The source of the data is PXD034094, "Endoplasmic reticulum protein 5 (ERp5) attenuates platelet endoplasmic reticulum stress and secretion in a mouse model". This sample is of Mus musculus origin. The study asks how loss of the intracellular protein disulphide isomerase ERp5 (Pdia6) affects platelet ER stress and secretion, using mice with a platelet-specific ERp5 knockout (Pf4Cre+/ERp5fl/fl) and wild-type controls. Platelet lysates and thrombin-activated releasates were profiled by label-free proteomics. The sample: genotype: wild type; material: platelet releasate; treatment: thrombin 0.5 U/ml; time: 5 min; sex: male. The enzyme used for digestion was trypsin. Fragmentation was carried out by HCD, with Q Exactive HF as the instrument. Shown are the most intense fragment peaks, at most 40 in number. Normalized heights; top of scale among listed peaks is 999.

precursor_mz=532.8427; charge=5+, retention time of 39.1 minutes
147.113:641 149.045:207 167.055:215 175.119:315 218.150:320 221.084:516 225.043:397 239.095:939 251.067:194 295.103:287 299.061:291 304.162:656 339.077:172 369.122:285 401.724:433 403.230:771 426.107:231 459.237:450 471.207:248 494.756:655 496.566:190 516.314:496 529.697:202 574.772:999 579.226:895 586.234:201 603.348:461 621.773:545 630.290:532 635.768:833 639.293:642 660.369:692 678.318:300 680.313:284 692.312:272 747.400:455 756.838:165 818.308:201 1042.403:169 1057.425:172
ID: [+57.0215]-VNKEC[+57.0215]C[+57.0215]HGDLLEC[+57.0215]ADDRAELAK (prob. 20%); else VNKEC[+57.0215]C[+57.0215]H[+57.0215]GDLLEC[+57.0215]ADDRAELAK (prob. 10%); else other (prob. 70%)
The peaks do not settle the modification site.
Precursor neutral mass: 2659.177 Da
Ion assignments, assuming the first:
147.11  y1
218.15  y2
401.72  y7(2+)
459.24  y8(2+)
494.76  y9(2+)
574.77  y10(2+)
639.29  y11(2+)
579.23  b9(2+)
635.77  b10(2+)
692.31  b11(2+)
756.84  b12(2+)
630.29  y11-H2O(2+)